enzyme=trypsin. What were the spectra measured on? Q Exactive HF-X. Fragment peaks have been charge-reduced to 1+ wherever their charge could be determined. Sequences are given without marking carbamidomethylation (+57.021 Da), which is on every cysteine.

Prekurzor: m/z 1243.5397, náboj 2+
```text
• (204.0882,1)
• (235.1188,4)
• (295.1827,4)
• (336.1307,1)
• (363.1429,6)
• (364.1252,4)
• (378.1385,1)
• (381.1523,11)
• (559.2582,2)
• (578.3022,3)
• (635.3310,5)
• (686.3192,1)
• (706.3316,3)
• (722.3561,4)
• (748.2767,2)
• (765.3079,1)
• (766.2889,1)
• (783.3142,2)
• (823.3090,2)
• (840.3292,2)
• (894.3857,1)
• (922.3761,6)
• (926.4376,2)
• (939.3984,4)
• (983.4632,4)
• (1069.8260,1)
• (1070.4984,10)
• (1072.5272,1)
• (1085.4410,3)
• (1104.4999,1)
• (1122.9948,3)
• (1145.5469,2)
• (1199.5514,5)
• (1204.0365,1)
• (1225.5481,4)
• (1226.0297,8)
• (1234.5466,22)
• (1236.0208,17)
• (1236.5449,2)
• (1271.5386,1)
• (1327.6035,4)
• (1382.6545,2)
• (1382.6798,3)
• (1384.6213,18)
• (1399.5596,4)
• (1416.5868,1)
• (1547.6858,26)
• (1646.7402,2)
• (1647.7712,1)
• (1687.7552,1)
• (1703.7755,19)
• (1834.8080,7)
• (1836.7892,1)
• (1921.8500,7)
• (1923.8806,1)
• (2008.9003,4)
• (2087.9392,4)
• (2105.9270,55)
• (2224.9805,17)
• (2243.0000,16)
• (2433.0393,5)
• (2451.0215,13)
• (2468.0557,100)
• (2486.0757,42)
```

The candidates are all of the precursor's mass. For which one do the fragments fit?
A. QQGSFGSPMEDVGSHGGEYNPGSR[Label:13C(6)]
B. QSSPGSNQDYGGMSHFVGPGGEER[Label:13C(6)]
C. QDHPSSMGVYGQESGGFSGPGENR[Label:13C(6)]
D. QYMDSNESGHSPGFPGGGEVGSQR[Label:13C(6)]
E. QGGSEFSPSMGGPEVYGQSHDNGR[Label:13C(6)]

Answer: C
Ion types: b and y; matched: 1 for A, 1 for B, 23 for C, 0 for D and 0 for E.

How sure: 99%
Assigned peaks: y21 = 2105.93, precursor = 2486.08, y15 = 1547.69, precursor-H2O^2+ = 1234.55, y17 = 1703.78, y14 = 1384.62, y22-H2O = 2224.98, y22 = 2243.00, b3 = 381.15, y11 = 1070.50, y19 = 1921.85, y18 = 1834.81, b3-H2O = 363.14, b9-NH3 = 922.38, y12 = 1199.55, y6 = 635.33, y7 = 722.36, b3-NH3 = 364.13, y2 = 295.18, int HP = 235.12, y20 = 2008.90, y21-H2O = 2087.94, y10 = 983.46, y13 = 1327.60, b9 = 939.40, b13-NH3 = 1399.56, b10-NH3 = 1085.44, y5 = 578.30, b8-NH3 = 823.31, y16 = 1646.74, b7 = 783.31, b8 = 840.33, int PSSMGV = 559.26, y9 = 926.44, b7-NH3 = 766.29, b7-H2O = 765.31, b13 = 1416.59